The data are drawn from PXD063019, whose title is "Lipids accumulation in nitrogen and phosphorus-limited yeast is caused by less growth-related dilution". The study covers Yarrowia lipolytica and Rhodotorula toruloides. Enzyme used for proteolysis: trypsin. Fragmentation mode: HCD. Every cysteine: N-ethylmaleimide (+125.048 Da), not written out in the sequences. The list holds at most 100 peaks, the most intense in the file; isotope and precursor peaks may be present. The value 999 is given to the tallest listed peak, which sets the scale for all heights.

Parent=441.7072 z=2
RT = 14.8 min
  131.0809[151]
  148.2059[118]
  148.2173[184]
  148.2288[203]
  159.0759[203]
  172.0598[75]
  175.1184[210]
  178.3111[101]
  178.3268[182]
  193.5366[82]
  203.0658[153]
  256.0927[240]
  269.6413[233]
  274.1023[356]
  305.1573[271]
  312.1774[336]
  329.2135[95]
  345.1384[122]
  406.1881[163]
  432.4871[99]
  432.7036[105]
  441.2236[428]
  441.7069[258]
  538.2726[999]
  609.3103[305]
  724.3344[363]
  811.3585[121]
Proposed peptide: ASDAPEHR
Certainty: very strong
Modifications: none; Molecular formula: C35H55N13O14; Monoisotopic mass: 881.3991 Da; Termini: one end was not made by the enzyme
Ions assigned:
ion	m/z
a2	131.08
b2	159.08
y1	175.12
internal-SD	203.07
b3-H2O	256.09
y4++	269.64
b3	274.10
y5++	305.16
y2	312.18
b4	345.14
y7++	406.19
prec-H2O++	432.70
prec++	441.71
y4	538.27
y5	609.31
y6	724.33
y7	811.36